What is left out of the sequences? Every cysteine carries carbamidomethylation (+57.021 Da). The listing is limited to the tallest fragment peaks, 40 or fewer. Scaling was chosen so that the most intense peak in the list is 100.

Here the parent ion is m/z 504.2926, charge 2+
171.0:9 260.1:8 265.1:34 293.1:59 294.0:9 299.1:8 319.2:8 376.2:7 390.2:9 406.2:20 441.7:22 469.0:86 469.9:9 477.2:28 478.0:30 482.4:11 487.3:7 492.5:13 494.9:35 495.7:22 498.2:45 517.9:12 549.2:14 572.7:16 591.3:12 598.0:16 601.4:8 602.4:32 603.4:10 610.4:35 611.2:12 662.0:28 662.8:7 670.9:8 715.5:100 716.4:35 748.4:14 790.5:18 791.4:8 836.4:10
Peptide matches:
1. YELVLATAK, 99%
Elemental formula: C47H78N10O14 | Calculated mass: 1006.5699 Da | Matched intensity: 44% | Bonds covered: 5 of 8 | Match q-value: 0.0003 | From protein: DNA-directed RNA polymerase subunit omega (rpoZ, A0AAC9QUC9) | Species: Eubacterium limosum | Stretches of unproven order: Y1-E2, V4-L5, A8-K9
Identified fragments:
- a2, 265.1
- b2, 293.1
- y3, 319.2
- y4, 390.2
- b3, 406.2
- b4-H2O, 487.3
- parent-H2O(2+), 494.9
- b5-NH3, 601.4
- y6, 602.4
- y6 isotope, 603.4
- y7, 715.5
- y7 isotope, 716.4
- b7, 790.5
- b7 isotope, 791.4

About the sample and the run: Organism: Eubacterium limosum. Experimental condition: strain: ATCC 8486; genome: CP019962.1; material: cells; treatment: gamma-butyrobetaine as growth substrate; dose: 50 mM; medium: defined anaerobic low salt medium. The proteins were cleaved with trypsin. These spectra were measured on Orbitrap Fusion. Fragment masses are of low resolution, good to about 0.5 m/z.